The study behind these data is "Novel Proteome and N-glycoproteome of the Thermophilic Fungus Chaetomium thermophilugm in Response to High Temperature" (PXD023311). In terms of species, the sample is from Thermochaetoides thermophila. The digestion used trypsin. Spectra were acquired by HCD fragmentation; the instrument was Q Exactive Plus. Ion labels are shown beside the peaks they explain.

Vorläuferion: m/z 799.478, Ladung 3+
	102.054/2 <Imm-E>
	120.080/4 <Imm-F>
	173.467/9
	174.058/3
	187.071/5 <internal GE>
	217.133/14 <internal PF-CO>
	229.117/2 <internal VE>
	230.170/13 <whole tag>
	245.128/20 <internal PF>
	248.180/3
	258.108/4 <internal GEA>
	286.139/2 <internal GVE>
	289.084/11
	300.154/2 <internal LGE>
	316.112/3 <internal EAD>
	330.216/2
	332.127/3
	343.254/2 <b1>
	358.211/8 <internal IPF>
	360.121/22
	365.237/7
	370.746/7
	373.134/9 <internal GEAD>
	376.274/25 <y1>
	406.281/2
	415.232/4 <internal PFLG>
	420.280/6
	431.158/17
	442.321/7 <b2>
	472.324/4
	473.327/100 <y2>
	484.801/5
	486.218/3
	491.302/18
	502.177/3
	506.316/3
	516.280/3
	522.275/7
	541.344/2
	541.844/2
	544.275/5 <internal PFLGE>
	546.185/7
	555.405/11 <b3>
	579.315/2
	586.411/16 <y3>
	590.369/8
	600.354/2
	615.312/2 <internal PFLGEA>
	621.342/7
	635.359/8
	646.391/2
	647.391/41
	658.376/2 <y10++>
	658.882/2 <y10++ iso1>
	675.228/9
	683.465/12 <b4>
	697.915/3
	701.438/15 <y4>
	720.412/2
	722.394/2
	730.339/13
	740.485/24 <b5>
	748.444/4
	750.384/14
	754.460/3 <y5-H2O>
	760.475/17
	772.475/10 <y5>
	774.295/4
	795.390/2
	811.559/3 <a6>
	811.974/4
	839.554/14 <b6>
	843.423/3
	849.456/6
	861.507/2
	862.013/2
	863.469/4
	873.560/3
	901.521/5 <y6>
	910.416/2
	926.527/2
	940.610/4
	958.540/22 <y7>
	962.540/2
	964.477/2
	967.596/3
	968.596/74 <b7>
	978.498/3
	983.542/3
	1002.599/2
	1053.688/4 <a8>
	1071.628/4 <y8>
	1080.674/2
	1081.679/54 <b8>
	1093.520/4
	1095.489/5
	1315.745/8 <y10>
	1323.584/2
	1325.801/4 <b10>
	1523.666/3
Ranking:
#1 (+229.16)-LVIQGVEIPFLGEADIPK(+229.16) [0.99]
Modifications: a TMT 6/10/11-plex tag on the N-terminus and a TMT 6/10/11-plex tag on K18 | Calculated mass: 2395.4132 Da | From protein: DNA damage-inducible protein 1 (CTHT_0029630, G0S8E8) | Position in protein: 403-420 | Organism: Chaetomium thermophilum | Precursor neutral mass: 2395.412 Da | Order not shown by the fragments: P9-F10